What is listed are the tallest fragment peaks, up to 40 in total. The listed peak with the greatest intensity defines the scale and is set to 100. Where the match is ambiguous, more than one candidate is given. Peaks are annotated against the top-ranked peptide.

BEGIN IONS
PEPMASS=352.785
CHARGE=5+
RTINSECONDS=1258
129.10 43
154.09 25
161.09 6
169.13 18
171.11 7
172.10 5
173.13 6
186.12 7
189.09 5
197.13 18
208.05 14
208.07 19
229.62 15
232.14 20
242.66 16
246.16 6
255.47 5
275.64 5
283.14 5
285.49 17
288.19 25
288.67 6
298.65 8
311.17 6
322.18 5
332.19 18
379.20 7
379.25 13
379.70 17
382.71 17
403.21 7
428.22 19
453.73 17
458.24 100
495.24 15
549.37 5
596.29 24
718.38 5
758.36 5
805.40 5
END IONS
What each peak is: 458.24 y4, 596.29 b6, 232.14 y2, 453.73 b9++, 285.49 y8+++, 229.62 y4++, 298.65 b6++, 379.20 y7++, 311.17 PVN internal, 161.09 a2, 322.18 y6++, 189.09 b2
First choice: TSGGRHPVNPNGKPEGR
Confidence: good, 90%
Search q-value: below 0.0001; Protein match: Large ribosomal subunit protein uL2 (rplB, A0A9R0NRE5); Residues: 240-256; Stretches of unproven order: T1-S2, G3-H6, P7-N9, G12-K13, P14-E15, G16-R17

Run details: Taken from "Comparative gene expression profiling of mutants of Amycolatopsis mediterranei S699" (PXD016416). The sample was sourced from Amycolatopsis mediterranei S699. The sample: material: cells. The protease here was trypsin. The experiment used Q Exactive as its mass spectrometer.